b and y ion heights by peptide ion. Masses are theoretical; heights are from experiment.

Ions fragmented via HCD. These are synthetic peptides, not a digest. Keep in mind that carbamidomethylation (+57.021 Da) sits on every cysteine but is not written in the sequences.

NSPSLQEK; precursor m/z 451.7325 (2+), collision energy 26
| 147.113 | 295 | y1
| 202.082 | 162 | b2
| 276.155 | 106 | y2
| 351.195 | 997 | y6²⁺
| 517.298 | 55 | y4
| 604.330 | 239 | y5
| 701.383 | 1000 | y6

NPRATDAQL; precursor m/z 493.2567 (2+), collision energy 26
| 132.102 | 264 | y1
| 212.103 | 11 | b2
| 260.160 | 108 | y2
| 270.648 | 8 | b5²⁺
| 328.162 | 120 | b6²⁺
| 331.198 | 22 | y3
| 363.680 | 445 | b7²⁺
| 368.204 | 49 | b3
| 427.709 | 316 | b8²⁺
| 436.235 | 12 | y8²⁺
| 439.241 | 50 | b4
| 540.289 | 157 | b5
| 655.316 | 630 | b6
| 726.353 | 1000 | b7
| 774.410 | 18 | y7
| 854.411 | 675 | b8

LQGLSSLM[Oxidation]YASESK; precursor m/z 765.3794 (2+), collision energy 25
| 147.113 | 65 | y1
| 234.145 | 171 | y2
| 242.150 | 983 | b2
| 299.171 | 576 | b3
| 363.187 | 66 | y3
| 412.255 | 241 | b4
| 450.219 | 208 | y4
| 472.723 | 5 | y8²⁺
| 499.287 | 56 | b5
| 516.239 | 4 | y9²⁺
| 521.257 | 124 | y5
| 559.755 | 45 | y10²⁺
| 586.320 | 17 | b6
| 616.297 | 18 | y11²⁺
| 644.808 | 101 | y12²⁺
| 684.320 | 177 | y6
| 699.404 | 25 | b7
| 708.837 | 253 | y13²⁺
| 831.355 | 199 | y7
| 846.439 | 31 | b8
| 944.439 | 142 | y8
| 1009.502 | 22 | b9
| 1031.471 | 312 | y9
| 1080.539 | 44 | b10
| 1118.503 | 769 | y10
| 1167.571 | 22 | b11
| 1231.588 | 91 | y11
| 1288.609 | 1000 | y12
| 1296.614 | 23 | b12
| 1383.646 | 17 | b13
| 1416.667 | 11 | y13

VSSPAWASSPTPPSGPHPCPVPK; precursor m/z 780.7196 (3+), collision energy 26
| 147.113 | 17 | y1
| 244.166 | 226 | y2
| 440.287 | 25 | y4
| 442.230 | 89 | b5
| 586.798 | 23 | y11²⁺
| 628.309 | 92 | b6
| 635.324 | 1000 | y12²⁺
| 685.848 | 63 | y13²⁺
| 697.370 | 92 | y6
| 699.346 | 77 | b7
| 734.374 | 614 | y14²⁺
| 777.890 | 373 | y15²⁺
| 821.406 | 875 | y16²⁺
| 856.925 | 829 | y17²⁺
| 949.965 | 515 | y18²⁺
| 950.936 | 55 | b19²⁺
| 985.483 | 115 | y19²⁺
| 999.462 | 25 | b20²⁺
| 1034.010 | 165 | y20²⁺
| 1077.526 | 69 | y21²⁺
| 1121.042 | 64 | y22²⁺
| 1172.588 | 74 | y11
| 1269.641 | 175 | y12
| 1467.741 | 25 | y14

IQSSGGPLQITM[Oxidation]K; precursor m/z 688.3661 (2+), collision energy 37
| 147.113 | 230 | y1
| 242.150 | 1000 | b2
| 294.148 | 313 | y2
| 329.182 | 176 | b3
| 395.196 | 528 | y3
| 423.741 | 124 | y7²⁺
| 508.280 | 302 | y4
| 627.310 | 276 | b7
| 636.339 | 193 | y5
| 740.394 | 200 | b8
| 749.423 | 56 | y6
| 846.475 | 171 | y7
| 903.497 | 138 | y8
| 960.518 | 120 | y9
| 1047.550 | 158 | y10
| 1134.582 | 374 | y11